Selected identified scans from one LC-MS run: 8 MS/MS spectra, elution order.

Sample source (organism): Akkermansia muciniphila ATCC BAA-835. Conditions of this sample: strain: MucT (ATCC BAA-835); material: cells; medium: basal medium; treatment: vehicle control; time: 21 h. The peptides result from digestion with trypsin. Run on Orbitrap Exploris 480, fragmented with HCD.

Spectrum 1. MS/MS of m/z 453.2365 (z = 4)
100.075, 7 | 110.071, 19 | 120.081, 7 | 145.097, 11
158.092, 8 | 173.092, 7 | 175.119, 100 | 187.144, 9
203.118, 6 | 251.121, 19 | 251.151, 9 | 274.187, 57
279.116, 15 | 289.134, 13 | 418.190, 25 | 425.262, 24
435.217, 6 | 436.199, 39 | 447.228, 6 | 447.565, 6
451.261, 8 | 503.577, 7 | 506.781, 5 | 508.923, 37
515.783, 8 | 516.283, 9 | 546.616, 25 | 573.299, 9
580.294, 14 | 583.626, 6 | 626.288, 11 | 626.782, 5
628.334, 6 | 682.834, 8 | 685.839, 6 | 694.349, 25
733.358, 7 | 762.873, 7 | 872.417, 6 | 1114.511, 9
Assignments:
175.119  y1
274.187  y2
451.261  y7^2+
515.783  y8^2+
573.299  y9^2+
694.349  y11^2+
762.873  y12^2+
508.923  y12^3+
546.616  y13^3+
580.294  y14^3+
173.092  b2
158.092  y1-NH3
506.781  y8-H2O^2+
685.839  y11-NH3^2+
203.118  b4-H2O^2+
145.097  a2
251.151  int. LH
110.071  imm(H)
516.283  y8^2+ M+1
Peptide candidates: {"ATLHNQDEIDRKDVR": "99%"}
Precursor neutral mass: 1808.917 Da

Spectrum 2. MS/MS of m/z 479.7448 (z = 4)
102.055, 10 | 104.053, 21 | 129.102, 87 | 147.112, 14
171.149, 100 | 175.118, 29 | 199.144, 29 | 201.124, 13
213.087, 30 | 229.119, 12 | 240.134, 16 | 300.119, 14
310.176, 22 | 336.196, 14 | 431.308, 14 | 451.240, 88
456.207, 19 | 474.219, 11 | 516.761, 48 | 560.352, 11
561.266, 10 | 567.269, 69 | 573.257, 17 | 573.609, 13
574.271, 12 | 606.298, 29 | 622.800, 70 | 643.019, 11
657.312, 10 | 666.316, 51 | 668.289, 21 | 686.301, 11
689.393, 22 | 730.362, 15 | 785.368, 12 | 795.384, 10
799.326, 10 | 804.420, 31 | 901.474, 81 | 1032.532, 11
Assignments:
175.118  y1
431.308  y3
560.352  y4
689.393  y5
804.420  y6
901.474  y7
451.240  y7^2+
516.761  y8^2+
574.271  y9^2+
622.800  y10^2+
666.316  y11^2+
730.362  y12^2+
606.298  y15^3+
199.144  b2
336.196  y5-H2O^2+
657.312  y11-H2O^2+
310.176  b3-H2O
171.149  a2
201.124  int. VE-CO
213.087  int. PD
229.119  int. VE
300.119  int. SPD
474.219  int. EEKS
102.055  imm(E)
104.053  imm(M)
Peptide candidates: {"VVEEKSPDMPDEEKKR": "90%"}
Precursor neutral mass: 1914.950 Da

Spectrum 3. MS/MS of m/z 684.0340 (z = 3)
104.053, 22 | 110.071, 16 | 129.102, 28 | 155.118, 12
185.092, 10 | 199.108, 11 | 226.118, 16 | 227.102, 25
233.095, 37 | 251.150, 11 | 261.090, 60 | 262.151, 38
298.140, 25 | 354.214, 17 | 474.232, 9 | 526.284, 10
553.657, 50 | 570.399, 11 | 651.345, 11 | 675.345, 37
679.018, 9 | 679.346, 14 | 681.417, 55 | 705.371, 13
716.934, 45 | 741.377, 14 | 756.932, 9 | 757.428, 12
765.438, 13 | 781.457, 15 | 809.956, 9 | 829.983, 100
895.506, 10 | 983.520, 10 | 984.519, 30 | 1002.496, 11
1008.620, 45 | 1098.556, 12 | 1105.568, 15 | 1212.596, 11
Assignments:
570.399  y5
1008.620  y10
681.417  y13^2+
716.934  y14^2+
781.457  y15^2+
829.983  y16^2+
553.657  y16^3+
895.506  y17^2+
261.090  b2
129.102  y1-H2O
233.095  a2
199.108  int. PE-CO
226.118  int. PQ
227.102  int. PE
298.140  int. PEA
354.214  int. PQK
651.345  int. PEAPQK
104.053  imm(M)
Peptide candidates: {"EMMPEAPQKPQAAAPVKVK": "90%"}
Precursor neutral mass: 2049.080 Da

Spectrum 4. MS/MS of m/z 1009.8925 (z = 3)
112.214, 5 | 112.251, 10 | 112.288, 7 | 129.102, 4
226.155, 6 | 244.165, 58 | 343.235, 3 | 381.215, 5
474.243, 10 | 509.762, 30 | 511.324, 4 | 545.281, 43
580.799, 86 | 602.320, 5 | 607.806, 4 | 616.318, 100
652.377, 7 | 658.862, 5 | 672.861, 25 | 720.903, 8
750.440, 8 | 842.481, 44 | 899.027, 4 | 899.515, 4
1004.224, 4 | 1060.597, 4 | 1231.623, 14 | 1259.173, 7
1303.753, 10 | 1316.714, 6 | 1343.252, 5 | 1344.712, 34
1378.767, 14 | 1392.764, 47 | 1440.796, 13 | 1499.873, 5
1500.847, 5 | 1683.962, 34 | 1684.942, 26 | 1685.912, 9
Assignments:
244.165  y2
343.235  y3
511.324  y5
1303.753  y13
652.377  y13^2+
1499.873  y15
750.440  y15^2+
1683.962  y17
842.481  y17^2+
899.027  y18^2+
474.243  b9^2+
509.762  b10^2+
545.281  b11^2+
580.799  b12^2+
1231.623  b13
616.318  b13^2+
1344.712  b14
672.861  b14^2+
1259.173  b26^2+
1392.764  b29^2+
129.102  y1-H2O
226.155  y2-H2O
607.806  b13-NH3^2+
1316.714  a14
1004.224  precursor-NH3^3+
381.215  int. PSPV
Peptide candidates: {"RHAPATAQNAAAAIPSPVPATRPAQAPAVPK": "90%"}
Precursor neutral mass: 3026.656 Da

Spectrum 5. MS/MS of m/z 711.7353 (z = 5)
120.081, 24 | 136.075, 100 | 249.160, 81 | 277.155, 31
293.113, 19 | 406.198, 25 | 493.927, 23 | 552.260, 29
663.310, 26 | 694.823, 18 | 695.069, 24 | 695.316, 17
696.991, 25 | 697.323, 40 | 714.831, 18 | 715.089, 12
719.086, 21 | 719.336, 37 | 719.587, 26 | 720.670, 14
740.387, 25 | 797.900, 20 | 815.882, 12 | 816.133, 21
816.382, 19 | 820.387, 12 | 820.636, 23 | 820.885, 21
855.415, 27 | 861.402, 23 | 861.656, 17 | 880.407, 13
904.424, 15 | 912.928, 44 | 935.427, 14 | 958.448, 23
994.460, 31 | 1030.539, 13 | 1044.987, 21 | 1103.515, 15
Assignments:
740.387  y13^2+
493.927  y13^3+
797.900  y14^2+
855.415  y15^2+
912.928  y16^2+
994.460  y17^2+
663.310  y17^3+
1044.987  y18^2+
696.991  y18^3+
720.670  y19^3+
861.402  y23^3+
880.407  y24^3+
958.448  y26^3+
277.155  b2
406.198  b3
249.160  a2
293.113  int. YE
120.081  imm(F)
136.075  imm(Y)
697.323  y18^3+ M+1
Peptide candidates: {"IYELYPHGSTSFATYDDDGVTEEYRTGRGVR": "90%"}
Precursor neutral mass: 3553.640 Da

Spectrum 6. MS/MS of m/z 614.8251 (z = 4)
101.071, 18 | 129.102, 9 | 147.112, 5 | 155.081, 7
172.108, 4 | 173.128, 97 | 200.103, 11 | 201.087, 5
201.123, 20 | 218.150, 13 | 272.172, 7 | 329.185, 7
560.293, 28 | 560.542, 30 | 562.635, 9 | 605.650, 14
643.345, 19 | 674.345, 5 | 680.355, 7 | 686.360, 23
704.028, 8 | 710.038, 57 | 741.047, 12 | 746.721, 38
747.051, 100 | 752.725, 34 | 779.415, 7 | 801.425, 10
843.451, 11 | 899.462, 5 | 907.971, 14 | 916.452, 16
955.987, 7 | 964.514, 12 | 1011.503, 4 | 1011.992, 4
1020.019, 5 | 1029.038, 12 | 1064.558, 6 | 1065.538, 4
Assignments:
147.112  y1
218.150  y2
779.415  y13^2+
843.451  y14^2+
562.635  y14^3+
907.971  y15^2+
605.650  y15^3+
964.514  y16^2+
643.345  y16^3+
1029.038  y17^2+
686.360  y17^3+
1064.558  y18^2+
710.038  y18^3+
752.725  y19^3+
201.123  b2
329.185  b3
704.028  b18^3+
747.051  b19^3+
129.102  y1-H2O
173.128  a2
172.108  int. QA-CO
200.103  int. QA
201.087  int. AE
101.071  imm(Q)
Peptide candidates: {"SIQAELEQAERELAQKREEAK": "99%"}
Precursor neutral mass: 2455.271 Da

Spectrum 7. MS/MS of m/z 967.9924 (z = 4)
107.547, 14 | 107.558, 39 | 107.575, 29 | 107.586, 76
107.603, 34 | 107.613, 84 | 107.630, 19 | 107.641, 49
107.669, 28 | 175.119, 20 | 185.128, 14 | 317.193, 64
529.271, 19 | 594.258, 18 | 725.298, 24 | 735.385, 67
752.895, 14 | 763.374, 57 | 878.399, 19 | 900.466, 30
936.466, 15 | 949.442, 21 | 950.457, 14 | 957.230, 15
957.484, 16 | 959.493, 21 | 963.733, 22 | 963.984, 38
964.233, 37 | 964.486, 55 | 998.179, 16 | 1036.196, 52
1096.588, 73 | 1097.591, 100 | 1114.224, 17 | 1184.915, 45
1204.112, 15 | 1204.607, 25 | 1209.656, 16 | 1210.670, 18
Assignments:
175.119  y1
317.193  y3
529.271  y5
763.374  y7
878.399  y8
949.442  y9
1204.607  y12
185.128  b2
735.385  b19^3+
936.466  b26^3+
1036.196  b29^3+
1114.224  b31^3+
1184.915  b33^3+
1204.112  b21-NH3^2+
963.733  precursor-NH3^4+
963.984  precursor-NH3^4+ M+1
964.233  precursor-NH3^4+ M+2
964.486  precursor-NH3^4+ M+3
Peptide candidates: {"ALAVRNPYQAMAVYDRLRDGYPGSAALADAYPDAAR": "90%"}
Precursor neutral mass: 3867.940 Da

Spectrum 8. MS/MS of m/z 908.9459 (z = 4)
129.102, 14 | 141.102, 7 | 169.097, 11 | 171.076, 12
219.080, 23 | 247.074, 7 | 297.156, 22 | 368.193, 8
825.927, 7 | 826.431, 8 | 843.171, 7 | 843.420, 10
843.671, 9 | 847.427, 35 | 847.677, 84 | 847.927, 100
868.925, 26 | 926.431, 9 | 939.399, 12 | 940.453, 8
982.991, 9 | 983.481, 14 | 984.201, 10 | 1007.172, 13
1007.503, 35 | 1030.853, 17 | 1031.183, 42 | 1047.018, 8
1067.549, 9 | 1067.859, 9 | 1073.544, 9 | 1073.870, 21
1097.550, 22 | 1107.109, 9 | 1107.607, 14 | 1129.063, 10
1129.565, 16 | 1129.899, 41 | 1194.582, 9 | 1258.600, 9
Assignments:
939.399  y8
868.925  y16^2+
926.431  y17^2+
982.991  y18^2+
1047.018  y19^2+
983.481  y26^3+
1007.172  y27^3+
1030.853  y28^3+
1073.544  y29^3+
1129.565  y31^3+
847.427  y31^4+
247.074  b2
940.453  b17-NH3^2+
219.080  a2
297.156  int. PAQ
368.193  int. PAQA
847.677  y31^4+ M+1
847.927  y31^4+ M+2
1007.503  y27^3+ M+1
1031.183  y28^3+ M+1
1073.870  y29^3+ M+1
1129.899  y31^3+ M+1
Peptide candidates: {"DMPAQAAEVYHDLVKLDPTDSVAVKSEKDCMAR": "90%"}
Precursor neutral mass: 3631.754 Da